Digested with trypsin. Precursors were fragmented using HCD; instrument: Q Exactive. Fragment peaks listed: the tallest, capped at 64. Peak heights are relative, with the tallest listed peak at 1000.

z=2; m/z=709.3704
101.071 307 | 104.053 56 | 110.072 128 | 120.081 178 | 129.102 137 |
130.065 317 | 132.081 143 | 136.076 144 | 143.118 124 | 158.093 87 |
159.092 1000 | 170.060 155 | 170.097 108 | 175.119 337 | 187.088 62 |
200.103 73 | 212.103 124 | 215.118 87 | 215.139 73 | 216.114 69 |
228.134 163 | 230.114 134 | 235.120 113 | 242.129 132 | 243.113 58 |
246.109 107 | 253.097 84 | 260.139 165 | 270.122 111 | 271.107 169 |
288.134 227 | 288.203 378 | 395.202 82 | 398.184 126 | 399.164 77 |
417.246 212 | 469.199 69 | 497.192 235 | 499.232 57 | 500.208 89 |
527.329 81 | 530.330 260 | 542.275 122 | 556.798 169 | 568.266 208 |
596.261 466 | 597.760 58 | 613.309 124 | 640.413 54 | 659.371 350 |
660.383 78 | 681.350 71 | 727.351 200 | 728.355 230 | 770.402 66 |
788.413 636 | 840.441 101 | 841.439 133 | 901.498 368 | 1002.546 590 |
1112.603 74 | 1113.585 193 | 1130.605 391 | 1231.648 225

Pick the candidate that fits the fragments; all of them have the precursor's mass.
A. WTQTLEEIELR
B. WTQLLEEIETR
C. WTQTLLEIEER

Choice A, WTQTLEEIELR. Number of matched b and y ions: 11 for A, 5 for B and 7 for C.

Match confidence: 99%
Identified fragments: y(1) 175.119, y(2) 288.203, y(3) 417.246, y(4) 530.330, y(5) 659.371, y(6) 788.413, y(7) 901.498, y(8) 1002.546, y(9) 1130.605, y(10) 1231.648, b(2) 288.134, y(1)-NH3 158.093, y(6)-H2O 770.402, y(9)-H2O 1112.603, y(9)-NH3 1113.585, y(9)-H2O²⁺ 556.798, b(2)-H2O 270.122, b(3)-H2O 398.184, b(3)-NH3 399.164, b(4)-H2O 499.232, a(2) 260.139, internal TQ-H2O 212.103, internal TL 215.139, internal TQ 230.114, immonium Q 101.071, immonium W 159.092